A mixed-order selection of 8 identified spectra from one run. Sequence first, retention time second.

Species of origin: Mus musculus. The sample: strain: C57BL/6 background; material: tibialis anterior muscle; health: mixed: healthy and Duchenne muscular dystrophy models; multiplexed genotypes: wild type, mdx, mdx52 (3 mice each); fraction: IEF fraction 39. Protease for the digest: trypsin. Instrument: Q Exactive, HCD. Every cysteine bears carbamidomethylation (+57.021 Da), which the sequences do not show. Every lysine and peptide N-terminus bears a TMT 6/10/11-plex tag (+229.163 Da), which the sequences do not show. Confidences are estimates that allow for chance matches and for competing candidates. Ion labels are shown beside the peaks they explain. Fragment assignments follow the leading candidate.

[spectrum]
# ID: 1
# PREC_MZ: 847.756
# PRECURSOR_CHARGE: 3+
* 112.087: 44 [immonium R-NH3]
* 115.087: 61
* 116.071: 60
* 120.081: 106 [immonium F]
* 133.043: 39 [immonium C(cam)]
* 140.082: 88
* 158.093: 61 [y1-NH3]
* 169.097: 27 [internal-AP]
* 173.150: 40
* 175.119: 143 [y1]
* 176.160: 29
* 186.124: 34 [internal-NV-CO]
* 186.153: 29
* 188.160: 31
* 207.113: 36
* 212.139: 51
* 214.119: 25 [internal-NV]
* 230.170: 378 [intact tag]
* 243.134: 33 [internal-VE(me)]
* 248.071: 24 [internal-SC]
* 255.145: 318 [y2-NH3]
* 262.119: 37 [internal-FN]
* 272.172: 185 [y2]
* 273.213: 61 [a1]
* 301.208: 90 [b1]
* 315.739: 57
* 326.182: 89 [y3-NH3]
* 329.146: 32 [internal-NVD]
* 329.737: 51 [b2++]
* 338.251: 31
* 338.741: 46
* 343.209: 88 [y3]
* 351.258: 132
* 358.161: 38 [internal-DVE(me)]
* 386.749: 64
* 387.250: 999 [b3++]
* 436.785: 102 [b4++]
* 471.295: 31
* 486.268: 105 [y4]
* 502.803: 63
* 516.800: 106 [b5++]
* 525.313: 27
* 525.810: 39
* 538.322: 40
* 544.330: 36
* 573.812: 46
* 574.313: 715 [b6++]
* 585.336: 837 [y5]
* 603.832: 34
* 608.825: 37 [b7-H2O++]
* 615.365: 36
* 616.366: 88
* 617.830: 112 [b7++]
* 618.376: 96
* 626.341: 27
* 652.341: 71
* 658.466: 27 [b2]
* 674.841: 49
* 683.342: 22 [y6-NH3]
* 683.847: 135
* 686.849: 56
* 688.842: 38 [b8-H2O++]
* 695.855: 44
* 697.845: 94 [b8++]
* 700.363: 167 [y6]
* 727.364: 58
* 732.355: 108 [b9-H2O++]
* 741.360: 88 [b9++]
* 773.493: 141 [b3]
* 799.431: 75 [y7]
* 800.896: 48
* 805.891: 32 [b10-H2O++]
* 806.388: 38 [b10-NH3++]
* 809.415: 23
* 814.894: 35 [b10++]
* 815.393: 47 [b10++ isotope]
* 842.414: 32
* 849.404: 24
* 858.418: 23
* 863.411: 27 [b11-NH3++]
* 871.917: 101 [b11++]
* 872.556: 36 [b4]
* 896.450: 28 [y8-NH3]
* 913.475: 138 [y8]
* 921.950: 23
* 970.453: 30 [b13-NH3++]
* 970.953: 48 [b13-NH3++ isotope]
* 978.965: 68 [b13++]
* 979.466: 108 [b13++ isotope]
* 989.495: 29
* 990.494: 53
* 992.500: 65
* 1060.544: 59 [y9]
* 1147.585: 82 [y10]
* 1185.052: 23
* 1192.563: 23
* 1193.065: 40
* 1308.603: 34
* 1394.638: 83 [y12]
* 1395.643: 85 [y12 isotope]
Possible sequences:
1) AKDVCDSCSFNVDVE(me)APR (confidence 0.90)
tR = 41.8 min

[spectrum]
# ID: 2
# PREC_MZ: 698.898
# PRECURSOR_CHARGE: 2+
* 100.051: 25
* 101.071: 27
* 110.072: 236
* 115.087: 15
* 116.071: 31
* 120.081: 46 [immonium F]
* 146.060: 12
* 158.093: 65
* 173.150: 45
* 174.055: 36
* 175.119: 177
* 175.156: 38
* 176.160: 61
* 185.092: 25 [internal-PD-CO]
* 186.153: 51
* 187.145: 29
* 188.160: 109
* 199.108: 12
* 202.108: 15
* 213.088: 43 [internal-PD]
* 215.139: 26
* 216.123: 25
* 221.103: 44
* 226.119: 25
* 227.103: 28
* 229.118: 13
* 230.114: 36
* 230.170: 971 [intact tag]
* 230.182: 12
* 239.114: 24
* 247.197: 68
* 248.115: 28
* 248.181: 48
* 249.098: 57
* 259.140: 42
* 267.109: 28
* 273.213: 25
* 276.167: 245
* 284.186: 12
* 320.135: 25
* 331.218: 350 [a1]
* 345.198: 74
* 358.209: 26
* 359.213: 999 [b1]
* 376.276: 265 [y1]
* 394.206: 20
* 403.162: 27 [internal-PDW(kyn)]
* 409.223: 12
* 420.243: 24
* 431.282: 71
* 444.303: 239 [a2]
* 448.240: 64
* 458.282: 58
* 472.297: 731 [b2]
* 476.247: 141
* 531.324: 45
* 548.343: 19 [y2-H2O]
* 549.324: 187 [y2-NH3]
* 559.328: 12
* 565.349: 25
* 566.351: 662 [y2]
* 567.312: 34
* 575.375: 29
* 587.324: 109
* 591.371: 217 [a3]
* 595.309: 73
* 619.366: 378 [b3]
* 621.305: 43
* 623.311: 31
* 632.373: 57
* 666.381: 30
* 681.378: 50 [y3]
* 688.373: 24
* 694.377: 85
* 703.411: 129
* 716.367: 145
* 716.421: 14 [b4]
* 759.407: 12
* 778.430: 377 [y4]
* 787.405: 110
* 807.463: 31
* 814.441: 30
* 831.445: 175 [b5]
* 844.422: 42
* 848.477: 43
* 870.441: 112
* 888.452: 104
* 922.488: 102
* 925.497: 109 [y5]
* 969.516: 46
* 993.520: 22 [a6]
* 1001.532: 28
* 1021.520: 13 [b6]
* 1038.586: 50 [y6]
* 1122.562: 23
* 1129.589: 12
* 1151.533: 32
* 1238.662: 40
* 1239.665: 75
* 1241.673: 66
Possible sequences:
1) ELFPDW(kyn)K (confidence 0.90)
tR = 51.6 min

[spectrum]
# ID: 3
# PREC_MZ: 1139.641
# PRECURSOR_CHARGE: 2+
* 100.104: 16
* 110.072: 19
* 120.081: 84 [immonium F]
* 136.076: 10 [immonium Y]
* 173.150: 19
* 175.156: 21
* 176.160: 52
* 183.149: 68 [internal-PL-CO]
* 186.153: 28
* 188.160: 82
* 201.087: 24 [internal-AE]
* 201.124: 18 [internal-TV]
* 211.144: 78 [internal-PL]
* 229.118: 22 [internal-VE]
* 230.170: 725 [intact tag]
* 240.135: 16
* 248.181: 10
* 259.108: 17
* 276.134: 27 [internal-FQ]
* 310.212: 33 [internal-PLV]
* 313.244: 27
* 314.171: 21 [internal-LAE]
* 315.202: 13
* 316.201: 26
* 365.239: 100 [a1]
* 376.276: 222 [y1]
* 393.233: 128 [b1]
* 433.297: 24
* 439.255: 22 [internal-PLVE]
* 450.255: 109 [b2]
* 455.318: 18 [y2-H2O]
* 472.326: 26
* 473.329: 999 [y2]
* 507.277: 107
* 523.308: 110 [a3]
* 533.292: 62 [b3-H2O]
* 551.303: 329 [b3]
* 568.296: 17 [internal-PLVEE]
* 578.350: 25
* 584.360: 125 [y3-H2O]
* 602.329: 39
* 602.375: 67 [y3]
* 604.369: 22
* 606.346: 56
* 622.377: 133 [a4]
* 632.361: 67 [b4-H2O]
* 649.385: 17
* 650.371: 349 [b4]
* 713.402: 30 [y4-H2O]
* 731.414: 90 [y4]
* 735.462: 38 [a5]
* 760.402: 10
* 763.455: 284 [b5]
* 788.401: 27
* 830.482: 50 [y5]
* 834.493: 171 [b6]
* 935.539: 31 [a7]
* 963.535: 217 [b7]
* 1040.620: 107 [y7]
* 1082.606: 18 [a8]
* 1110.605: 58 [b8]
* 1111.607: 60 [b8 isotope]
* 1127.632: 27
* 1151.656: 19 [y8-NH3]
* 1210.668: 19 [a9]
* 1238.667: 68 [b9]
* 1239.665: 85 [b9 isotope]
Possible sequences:
1) YGTVLAEFQPLVEEPK (confidence 0.99)
tR = 57.8 min

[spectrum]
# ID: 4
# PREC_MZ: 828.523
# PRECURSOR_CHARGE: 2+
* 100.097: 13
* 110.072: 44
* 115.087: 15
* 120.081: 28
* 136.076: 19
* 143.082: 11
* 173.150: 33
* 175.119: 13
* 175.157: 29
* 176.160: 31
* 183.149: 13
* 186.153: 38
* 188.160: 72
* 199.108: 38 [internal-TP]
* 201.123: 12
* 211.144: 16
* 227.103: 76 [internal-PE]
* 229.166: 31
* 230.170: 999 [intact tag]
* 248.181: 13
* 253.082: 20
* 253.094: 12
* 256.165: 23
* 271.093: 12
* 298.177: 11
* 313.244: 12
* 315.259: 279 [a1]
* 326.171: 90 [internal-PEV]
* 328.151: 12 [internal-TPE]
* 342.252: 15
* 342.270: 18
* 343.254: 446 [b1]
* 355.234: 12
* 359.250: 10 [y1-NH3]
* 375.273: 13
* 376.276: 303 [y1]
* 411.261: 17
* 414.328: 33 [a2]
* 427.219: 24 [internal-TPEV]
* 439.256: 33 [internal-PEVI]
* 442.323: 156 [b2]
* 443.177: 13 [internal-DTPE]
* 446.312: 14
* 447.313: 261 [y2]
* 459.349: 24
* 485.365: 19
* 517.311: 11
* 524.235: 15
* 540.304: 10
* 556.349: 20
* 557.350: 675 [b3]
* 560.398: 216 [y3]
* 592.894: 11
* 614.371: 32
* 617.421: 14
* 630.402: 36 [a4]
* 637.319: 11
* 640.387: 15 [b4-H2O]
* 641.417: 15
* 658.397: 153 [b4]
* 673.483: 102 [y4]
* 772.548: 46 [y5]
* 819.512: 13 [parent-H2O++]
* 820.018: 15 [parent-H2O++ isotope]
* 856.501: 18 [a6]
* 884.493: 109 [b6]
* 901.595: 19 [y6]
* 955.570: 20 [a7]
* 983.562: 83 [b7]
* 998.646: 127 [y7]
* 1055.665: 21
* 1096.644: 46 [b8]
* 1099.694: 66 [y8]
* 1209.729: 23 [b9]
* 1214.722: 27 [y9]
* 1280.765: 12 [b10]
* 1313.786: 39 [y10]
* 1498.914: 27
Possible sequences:
1) IVDTPEVILAK (confidence 0.99)
tR = 54.3 min

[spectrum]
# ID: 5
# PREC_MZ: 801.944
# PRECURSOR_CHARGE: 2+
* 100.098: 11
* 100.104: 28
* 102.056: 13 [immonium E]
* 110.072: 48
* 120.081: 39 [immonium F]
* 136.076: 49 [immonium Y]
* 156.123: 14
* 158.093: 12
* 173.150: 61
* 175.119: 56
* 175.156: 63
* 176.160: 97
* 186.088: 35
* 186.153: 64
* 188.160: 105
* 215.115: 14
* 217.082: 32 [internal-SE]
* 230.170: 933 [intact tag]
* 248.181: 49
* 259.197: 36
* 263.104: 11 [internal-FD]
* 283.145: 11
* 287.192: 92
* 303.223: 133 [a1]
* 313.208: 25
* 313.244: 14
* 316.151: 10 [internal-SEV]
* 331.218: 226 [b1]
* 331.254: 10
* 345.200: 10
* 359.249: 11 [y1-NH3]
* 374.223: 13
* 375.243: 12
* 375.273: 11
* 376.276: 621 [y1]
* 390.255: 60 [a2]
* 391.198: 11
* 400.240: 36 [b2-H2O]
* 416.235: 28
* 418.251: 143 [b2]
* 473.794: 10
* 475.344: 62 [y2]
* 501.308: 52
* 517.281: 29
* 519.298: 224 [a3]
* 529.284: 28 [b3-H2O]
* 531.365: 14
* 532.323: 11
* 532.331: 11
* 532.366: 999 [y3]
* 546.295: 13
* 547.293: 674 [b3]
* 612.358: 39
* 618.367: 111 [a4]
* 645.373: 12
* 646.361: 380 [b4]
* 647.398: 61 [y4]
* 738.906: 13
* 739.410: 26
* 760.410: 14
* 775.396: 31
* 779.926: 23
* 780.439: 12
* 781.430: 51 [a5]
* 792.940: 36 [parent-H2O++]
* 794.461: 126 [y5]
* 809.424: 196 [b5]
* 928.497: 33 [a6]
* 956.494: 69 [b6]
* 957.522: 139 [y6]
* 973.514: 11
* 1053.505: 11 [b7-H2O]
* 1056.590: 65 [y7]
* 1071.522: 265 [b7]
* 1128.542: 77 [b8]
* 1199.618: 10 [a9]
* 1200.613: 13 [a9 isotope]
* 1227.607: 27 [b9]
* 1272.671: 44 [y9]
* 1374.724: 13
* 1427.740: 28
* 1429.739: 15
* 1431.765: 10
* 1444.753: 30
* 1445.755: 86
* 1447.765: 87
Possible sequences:
1) TSEVYFDGVK (confidence 0.99)
tR = 43.1 min

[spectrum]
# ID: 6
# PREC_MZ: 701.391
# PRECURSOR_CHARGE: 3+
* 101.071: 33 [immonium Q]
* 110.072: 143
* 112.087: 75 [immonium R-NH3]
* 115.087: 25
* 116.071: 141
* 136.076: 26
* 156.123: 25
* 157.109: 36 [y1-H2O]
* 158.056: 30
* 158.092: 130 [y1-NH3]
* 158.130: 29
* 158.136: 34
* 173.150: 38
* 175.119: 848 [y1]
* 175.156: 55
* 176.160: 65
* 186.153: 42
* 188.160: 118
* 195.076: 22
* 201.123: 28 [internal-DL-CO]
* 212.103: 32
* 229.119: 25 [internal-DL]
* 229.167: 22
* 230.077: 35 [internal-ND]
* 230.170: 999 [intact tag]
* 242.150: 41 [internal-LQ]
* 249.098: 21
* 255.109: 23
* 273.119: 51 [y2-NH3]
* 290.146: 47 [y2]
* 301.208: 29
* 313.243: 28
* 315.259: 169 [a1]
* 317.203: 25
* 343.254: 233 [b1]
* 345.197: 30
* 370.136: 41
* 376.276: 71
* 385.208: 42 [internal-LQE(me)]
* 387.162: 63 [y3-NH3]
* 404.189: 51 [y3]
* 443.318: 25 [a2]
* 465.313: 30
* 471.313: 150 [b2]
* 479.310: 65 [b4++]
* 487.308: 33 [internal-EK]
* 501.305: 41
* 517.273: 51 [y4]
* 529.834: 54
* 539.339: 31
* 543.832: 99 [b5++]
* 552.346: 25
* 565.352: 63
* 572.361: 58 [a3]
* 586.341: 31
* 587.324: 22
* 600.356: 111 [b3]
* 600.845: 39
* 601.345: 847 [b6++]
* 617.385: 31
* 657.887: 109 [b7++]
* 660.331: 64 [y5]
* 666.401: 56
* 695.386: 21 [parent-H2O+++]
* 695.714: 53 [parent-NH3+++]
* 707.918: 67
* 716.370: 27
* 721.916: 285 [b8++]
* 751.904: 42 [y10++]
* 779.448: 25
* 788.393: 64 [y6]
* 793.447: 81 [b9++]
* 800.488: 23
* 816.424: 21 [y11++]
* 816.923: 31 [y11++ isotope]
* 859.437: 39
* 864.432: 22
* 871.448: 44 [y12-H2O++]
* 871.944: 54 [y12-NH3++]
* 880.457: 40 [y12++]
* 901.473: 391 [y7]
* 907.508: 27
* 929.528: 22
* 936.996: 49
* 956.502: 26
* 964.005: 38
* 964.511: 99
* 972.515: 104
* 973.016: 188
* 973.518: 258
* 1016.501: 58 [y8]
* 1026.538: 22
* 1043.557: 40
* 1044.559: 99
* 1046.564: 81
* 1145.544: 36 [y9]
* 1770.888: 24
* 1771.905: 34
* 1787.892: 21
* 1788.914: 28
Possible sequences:
1) LQEKEDLQE(me)LNDR (confidence 0.90)
tR = 39.3 min

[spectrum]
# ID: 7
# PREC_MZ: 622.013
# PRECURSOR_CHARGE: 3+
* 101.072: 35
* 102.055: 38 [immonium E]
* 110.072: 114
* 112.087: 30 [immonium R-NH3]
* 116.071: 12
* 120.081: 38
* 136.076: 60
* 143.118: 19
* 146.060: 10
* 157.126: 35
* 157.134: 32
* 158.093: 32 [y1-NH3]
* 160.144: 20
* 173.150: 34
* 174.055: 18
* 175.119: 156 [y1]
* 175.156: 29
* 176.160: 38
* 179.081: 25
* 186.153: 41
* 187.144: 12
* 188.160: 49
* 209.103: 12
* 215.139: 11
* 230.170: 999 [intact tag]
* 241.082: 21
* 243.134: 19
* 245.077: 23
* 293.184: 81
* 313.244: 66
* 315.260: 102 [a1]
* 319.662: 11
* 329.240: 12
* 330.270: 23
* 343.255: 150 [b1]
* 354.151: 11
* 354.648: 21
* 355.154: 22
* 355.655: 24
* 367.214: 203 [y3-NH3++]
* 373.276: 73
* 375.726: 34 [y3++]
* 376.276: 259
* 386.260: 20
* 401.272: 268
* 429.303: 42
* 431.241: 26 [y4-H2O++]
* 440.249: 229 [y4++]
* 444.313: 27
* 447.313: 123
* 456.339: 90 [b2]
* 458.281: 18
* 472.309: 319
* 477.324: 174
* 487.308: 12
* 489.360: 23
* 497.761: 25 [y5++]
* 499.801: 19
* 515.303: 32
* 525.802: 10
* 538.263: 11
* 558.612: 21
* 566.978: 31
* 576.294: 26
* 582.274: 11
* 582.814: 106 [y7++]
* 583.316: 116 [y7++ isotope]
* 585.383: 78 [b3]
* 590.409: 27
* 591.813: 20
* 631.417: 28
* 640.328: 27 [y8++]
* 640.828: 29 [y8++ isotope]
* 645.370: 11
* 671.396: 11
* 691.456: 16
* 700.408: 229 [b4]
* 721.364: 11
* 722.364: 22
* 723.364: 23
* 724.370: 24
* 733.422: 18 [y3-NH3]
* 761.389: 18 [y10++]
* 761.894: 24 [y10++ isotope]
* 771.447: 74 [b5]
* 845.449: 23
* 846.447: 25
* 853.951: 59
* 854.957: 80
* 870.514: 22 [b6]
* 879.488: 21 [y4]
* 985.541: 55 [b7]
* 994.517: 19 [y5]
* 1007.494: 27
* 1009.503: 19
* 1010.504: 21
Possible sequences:
1) ILEDAVDEW(diox)KR (confidence 0.90)
tR = 50.2 min

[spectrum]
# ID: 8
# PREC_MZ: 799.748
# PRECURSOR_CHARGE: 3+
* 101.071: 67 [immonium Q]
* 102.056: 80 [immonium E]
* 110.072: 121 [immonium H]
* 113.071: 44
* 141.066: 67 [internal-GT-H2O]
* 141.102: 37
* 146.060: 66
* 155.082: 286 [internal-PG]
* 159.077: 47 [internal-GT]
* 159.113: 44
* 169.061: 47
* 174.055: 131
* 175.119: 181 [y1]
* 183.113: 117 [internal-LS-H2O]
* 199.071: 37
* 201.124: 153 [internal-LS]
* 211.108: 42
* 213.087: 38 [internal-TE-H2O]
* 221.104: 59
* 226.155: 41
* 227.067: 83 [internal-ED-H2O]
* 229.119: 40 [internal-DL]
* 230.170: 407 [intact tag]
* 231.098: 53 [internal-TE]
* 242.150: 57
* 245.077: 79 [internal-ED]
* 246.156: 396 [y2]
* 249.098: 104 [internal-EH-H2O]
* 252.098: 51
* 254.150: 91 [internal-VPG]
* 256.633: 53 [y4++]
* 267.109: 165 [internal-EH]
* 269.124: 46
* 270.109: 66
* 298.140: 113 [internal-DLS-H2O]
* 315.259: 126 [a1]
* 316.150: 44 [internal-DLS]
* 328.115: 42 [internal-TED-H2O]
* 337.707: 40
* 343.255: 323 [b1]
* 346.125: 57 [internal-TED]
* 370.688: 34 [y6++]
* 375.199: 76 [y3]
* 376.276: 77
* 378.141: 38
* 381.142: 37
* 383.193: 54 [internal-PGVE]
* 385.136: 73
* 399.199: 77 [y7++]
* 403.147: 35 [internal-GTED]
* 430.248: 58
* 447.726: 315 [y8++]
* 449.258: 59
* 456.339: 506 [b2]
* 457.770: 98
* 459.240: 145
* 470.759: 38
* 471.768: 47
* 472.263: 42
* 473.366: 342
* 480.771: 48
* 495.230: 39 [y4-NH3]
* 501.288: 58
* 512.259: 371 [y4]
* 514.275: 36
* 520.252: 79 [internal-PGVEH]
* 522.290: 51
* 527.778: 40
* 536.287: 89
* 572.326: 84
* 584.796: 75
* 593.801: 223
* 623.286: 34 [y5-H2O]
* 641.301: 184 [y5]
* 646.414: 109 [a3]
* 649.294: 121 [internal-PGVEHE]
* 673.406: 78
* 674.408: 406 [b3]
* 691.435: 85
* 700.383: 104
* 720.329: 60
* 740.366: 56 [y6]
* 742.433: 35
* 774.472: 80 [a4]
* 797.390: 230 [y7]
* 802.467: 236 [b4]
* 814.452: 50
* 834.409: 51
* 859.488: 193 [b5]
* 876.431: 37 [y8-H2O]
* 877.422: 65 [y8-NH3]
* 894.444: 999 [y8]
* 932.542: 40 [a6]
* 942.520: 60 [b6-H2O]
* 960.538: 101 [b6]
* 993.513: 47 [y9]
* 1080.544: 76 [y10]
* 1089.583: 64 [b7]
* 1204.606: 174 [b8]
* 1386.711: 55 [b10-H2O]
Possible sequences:
1) ILW(diox)QGTEDLSVPGVEHEAR (confidence 0.90)
tR = 49.8 min